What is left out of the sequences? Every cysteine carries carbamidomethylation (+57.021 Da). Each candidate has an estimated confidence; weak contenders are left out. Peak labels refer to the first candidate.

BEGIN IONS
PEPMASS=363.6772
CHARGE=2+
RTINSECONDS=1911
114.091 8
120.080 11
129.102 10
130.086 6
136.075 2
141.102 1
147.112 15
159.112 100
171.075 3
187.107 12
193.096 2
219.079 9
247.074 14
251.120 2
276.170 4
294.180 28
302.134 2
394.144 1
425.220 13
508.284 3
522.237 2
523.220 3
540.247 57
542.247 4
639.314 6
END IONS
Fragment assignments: y1 +K (147.112) | y2 +F (294.180) | y3 +M (425.220) | y4 +D (540.247) | y5 +V (639.314) | b2 +SV (187.107) | b3 +D (302.134) | y1-H2O (129.102) | y1-NH3 (130.086) | y2-H2O (276.170) | y4-H2O (522.237) | y4-NH3 (523.220) | a2 (159.112) | int. DM-CO (219.079) | int. DM (247.074) | int. DMF (394.144) | F immonium (120.080)
Top hit: SVDMFK
ID confidence: confident
Next best: none close
Modified residues: none; Molecular formula: C32H51N7O10S; Cleavages seen: 5 of 5; Taxon: Homo sapiens

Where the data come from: Origin (species): Homo sapiens. Enzyme: trypsin. Which fragmentation method? HCD.